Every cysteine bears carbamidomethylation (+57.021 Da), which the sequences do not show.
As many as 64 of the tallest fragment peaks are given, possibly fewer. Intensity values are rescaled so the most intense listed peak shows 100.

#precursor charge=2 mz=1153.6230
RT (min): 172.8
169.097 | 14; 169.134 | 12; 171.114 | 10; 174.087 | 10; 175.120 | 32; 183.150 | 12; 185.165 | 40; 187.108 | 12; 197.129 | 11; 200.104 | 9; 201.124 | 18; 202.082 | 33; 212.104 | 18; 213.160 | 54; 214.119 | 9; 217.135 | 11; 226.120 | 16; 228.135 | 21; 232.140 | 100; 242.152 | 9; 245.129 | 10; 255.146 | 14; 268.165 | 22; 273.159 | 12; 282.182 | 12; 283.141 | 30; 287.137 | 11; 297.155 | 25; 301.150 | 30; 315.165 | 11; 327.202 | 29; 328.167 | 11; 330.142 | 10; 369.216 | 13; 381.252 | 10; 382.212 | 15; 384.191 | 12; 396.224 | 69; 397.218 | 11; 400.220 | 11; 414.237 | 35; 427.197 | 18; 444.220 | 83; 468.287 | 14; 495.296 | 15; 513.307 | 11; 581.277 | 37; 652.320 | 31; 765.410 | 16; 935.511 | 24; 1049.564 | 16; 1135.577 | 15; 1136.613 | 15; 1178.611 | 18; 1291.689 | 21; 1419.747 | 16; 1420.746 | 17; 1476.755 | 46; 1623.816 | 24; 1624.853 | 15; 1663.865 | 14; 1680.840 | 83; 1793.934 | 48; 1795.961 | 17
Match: VLNSVIGFGGAIENGLIAHPDGR (99%)
Formula: C102H164N30O31; Monoisotopic mass: 2305.2179 Da; Precursor mass error: +5.9 ppm; Backbone bonds with an ion: 18 of 22
Peak assignments: 169.097 = SV-18 internal, 171.114 = IG internal, 174.087 = NS-28 internal, 175.120 = y1, 185.165 = a2, 187.108 = SV internal, 202.082 = NS internal, 213.160 = b2, 228.135 = LN internal, 232.140 = y2, 242.152 = GAI internal, 283.141 = NSV-18 internal, 297.155 = LNS-18 internal, 301.150 = NSV internal, 315.165 = LNS internal, 327.202 = b3, 330.142 = y3-17, 396.224 = b4-18, 414.237 = b4, 427.197 = y4-17, 444.220 = y4, 495.296 = b5-18, 513.307 = b5, 581.277 = y5, 652.320 = y6, 765.410 = y7, 935.511 = y9, 1049.564 = y10, 1178.611 = y11, 1291.689 = y12, 1419.747 = y14, 1420.746 = y14 13C, 1476.755 = y15, 1623.816 = y16, 1680.840 = y17, 1793.934 = y18

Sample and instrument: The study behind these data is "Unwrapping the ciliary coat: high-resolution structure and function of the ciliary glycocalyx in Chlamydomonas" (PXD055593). The sample derives from Chlamydomonas reinhardtii. Experimental condition: strain: M32; genotype: wild type; material: isolated cilia. Digestion protease: trypsin. The instrument in this experiment was Q Exactive HF; ions were fragmented by HCD.